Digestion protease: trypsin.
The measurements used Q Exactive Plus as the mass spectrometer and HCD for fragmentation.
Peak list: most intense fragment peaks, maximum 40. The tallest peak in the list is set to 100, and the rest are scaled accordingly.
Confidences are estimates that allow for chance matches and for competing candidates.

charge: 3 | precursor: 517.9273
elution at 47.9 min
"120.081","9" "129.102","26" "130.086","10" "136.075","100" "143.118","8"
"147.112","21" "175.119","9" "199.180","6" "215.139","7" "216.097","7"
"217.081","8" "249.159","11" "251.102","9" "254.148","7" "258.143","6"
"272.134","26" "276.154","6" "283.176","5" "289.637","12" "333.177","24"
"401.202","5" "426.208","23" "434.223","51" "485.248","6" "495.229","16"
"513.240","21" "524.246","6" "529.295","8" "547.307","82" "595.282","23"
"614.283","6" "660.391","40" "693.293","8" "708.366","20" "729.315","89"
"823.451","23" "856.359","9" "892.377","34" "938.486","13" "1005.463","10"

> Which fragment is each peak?
y1 (147.112) | y2 (276.154) | y3 (333.177) | y4 (434.223) | y5 (547.307) | y6 (660.391) | y7 (823.451) | y8 (938.486) | b2 (272.134) | b4 (426.208) | b5 (513.240) | b6 (614.283) | b7 (729.315) | b8 (892.377) | b9 (1005.463) | y1-H2O (129.102) | y1-NH3 (130.086) | y2-H2O (258.143) | y5-H2O (529.295) | b5-H2O (495.229) | a5 (485.248) | int(LT) (215.139) | int(TD) (217.081) | int(LTGE) (401.202) | Imm-Y (136.075)

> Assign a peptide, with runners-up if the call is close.
RDPGSTDYILTGEK, very high
Further peaks fit a co-eluting peptide: GGTLIAYEGR/2 at m/z 518.77, with y1 (175.119) | b3 (216.097) | y4 (524.246) | y5 (595.282) | y6 (708.366)